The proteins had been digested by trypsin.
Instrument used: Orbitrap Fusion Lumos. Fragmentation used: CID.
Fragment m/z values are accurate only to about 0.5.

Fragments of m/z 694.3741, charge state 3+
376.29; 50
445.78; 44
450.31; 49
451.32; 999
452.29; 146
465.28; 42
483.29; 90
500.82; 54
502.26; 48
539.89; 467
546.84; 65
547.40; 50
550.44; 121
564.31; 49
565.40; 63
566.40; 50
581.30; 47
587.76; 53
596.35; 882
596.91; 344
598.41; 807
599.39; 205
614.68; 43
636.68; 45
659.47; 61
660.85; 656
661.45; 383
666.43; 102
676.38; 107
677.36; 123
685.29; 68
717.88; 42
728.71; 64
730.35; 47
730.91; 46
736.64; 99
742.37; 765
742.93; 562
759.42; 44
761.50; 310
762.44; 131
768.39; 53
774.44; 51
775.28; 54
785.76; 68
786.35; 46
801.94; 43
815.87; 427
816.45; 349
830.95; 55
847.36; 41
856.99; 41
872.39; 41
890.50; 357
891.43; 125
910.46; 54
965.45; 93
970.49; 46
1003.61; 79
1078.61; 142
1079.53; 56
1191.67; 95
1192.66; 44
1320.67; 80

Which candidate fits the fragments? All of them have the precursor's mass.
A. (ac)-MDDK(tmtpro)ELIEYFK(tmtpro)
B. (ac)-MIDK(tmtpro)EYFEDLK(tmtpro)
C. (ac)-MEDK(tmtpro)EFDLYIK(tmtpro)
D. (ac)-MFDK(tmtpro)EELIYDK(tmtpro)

(ac)-MDDK(tmtpro)ELIEYFK(tmtpro), labeled A.

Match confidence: secure
Fragment matches: 451.32: y1 +K(tmtpro), 598.41: y2 +F, 761.50: y3 +Y, 890.50: y4 +E, 445.78: y4++, 1003.61: y5 +I, 502.26: y5++, 965.45: b5, 483.29: b5++, 1078.61: b6 +L, 539.89: b6++, 1191.67: b7 +I, 596.35: b7++, 1320.67: b8 +E, 660.85: b8++, 742.37: b9++ +Y, 815.87: b10++ +F, 452.29: y1 isotope, 599.39: y2 isotope, 762.44: y3 isotope, 891.43: y4 isotope, 1079.53: b6 isotope, 1192.66: b7 isotope